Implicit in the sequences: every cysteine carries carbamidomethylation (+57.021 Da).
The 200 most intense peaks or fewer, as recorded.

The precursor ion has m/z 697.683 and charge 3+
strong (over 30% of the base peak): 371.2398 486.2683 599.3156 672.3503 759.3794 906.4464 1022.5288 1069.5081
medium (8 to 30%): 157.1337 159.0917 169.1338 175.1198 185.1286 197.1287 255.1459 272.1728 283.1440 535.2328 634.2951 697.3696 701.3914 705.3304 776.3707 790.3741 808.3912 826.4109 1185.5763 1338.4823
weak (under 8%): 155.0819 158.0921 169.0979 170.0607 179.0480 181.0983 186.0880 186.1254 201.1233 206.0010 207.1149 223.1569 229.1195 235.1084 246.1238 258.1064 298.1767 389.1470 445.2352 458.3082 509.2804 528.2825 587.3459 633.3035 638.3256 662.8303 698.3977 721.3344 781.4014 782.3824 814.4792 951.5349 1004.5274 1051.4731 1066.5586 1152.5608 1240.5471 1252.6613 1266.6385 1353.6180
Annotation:
ion	m/z
y1	175.12
y2	272.17
y3	371.24
y3^2+	186.13
y4	486.27
y5	672.35
y6	759.38
y7	906.45
y8	1069.51
b2	185.13
b6	638.33
b8	826.41
b10	1022.53
b11	1185.58
y1-NH3	158.09
y2-NH3	255.15
b8-H2O	808.39
b10-H2O	1004.53
a2	157.13
internal-PV-CO	169.13
internal-PV	197.13
internal-FS-CO	207.11
internal-FS	235.11
internal-TPV	298.18
internal-SWD	389.15
immonium W	159.09
Best match: LASQHTSTPVYFSWDVPR, 0.99
Mods: none
Theoretical neutral mass: 2090.0221 Da
Intensity explained: 66%
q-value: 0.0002
Order taken from the database: L1-A2, S3-T6, S7-T8, P9-V10

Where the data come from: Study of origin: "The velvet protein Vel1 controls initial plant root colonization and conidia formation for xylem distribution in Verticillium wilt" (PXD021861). This one is from Verticillium dahliae JR2. Sample conditions: strain: JR2; material: mycelium; medium: potato dextrose medium; time: 72 h growth; extract: GFP-Trap affinity pull-down. Digestion protease: trypsin. What were the spectra measured on? Q Exactive HF. Fragment peaks have been charge-reduced to 1+ wherever their charge could be determined.